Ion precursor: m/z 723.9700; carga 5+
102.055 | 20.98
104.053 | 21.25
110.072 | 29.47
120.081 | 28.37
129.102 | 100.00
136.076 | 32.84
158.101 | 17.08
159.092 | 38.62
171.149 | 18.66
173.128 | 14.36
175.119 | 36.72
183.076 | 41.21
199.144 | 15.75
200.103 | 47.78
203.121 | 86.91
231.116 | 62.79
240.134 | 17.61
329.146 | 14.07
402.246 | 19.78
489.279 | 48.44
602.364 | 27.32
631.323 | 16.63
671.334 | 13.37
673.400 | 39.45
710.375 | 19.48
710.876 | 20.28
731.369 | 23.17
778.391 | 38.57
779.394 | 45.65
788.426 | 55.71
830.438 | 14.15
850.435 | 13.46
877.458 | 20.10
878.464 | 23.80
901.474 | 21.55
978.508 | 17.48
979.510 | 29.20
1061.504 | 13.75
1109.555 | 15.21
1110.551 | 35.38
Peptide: AQEALSHTEQSKSELSSRLDTLSAEKDALSGAVR with an M+1 precursor, leaning; or AQEALSHTEQ[Deamidated]SKSELSSRLDTLSAEKDALSGAVR, doubtful
Either deamidation, or the instrument picked a heavier isotope.
Species: Homo sapiens | Measured neutral mass: 3614.814 Da (M+1 peak)
Peak assignments under the best match: y_8 (788.426), y_5 (489.279), b_2 (200.103), b_2-17 (183.076), y_7 (673.400), y_1 (175.119), immonium H (110.072), y_6 (602.364), immonium E (102.055), y_4 (402.246), b_3 (329.146)

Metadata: Sampled organism(s): Homo sapiens. Experimental condition: material: peripheral blood mononuclear cells; treatment: untreated control; extract: nuclear proteins; method: Q Exactive LC-MS/MS. Proteins were subjected to digestion with trypsin. The fragmentation method was HCD.